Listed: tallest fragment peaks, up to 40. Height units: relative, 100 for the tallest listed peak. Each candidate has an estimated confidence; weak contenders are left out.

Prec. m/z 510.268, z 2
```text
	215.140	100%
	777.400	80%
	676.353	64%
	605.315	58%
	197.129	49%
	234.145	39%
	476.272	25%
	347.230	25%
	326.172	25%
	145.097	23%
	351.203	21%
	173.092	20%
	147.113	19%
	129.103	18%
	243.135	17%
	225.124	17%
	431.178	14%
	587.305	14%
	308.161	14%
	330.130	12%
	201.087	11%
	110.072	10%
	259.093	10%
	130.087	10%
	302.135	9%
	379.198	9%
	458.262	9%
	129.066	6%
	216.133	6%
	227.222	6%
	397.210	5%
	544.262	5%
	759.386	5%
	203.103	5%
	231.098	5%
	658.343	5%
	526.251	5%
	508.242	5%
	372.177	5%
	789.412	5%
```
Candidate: ELTAEELSK (prob. 0.99)
PTMs: none
Formula: C43H74N10O18
Theoretical neutral mass: 1018.5183 Da
Matched intensity: 84%
Cleavages seen: 7 of 8
Protein match: Eukaryotic translation initiation factor 4 gamma 1a isoform X1 (eif4g1a, A0A8M3B020)
Neutral mass: 1018.521 Da
Assignments:
```text
	215.140	100% "a2"
	777.400	80% "y7"
	676.353	64% "y6"
	605.315	58% "y5"
	197.129	49% "unassigned"
	234.145	39% "y2"
	476.272	25% "y4"
	347.230	25% "y3"
	326.172	25% "b3-H2O"
	145.097	23% "internal TA-CO"
	351.203	21% "unassigned"
	173.092	20% "internal TA"
	147.113	19% "y1"
	129.103	18% "y1-H2O"
	243.135	17% "b2"
	225.124	17% "b2-H2O"
	431.178	14% "internal TAEE"
	587.305	14% "y5-H2O"
	308.161	14% "unassigned"
	330.130	12% "internal AEE"
	201.087	11% "internal AE"
	110.072	10% "unassigned"
	259.093	10% "internal EE"
	130.087	10% "y1-NH3"
	302.135	9% "internal TAE"
	379.198	9% "unassigned"
	458.262	9% "y4-H2O"
	129.066	6% "unassigned"
	216.133	6% "y2-H2O"
	227.222	6% "unassigned"
	397.210	5% "b4-H2O"
	544.262	5% "b5"
	759.386	5% "y7-H2O"
	203.103	5% "unassigned"
	231.098	5% "internal EE-CO"
	658.343	5% "y6-H2O"
	526.251	5% "b5-H2O"
	508.242	5% "unassigned"
	372.177	5% "internal EEL"
	789.412	5% "unassigned"
```

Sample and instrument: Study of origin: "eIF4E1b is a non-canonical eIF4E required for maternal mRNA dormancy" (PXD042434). The biological material was derived from Danio rerio. The digest was prepared with trypsin. Peptides were fragmented with HCD.